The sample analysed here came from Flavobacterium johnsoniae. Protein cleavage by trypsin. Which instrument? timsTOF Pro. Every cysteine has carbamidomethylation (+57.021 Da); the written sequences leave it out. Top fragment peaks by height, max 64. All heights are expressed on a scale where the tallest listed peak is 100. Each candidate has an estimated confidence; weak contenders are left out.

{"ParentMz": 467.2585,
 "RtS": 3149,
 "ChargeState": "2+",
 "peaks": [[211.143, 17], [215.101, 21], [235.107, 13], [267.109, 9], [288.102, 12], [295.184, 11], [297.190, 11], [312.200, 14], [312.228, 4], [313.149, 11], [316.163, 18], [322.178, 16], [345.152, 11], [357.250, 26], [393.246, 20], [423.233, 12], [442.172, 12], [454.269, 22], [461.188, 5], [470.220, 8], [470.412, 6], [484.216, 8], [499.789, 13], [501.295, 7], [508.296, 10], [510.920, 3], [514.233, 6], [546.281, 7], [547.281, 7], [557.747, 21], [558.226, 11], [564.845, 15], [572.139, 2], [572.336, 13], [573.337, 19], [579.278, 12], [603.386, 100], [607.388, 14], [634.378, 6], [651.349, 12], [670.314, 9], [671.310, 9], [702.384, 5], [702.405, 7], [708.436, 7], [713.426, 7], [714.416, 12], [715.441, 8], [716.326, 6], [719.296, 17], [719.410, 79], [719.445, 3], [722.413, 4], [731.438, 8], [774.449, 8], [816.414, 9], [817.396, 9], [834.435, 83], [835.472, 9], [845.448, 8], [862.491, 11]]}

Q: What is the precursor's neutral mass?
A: It is 932.502 Da, since (m/z − 1.00728) × 2 gives that value.

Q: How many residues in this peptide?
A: 8 residues.

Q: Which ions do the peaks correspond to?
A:
mz,ion
215.101,b2
313.149,int. TNP
357.250,y3
454.269,y4-NH3
572.336,y5
702.384,y6-NH3
719.410,y6
816.414,y7-H2O
817.396,y7-NH3
834.435,y7

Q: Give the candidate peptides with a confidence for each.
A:
  VDFTNPLK: 98%

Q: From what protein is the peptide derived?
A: TonB-dependent receptor (BKM63_08565, A0A1J7CTD2), residues 359 to 366; number of other genes with the same peptide: 2.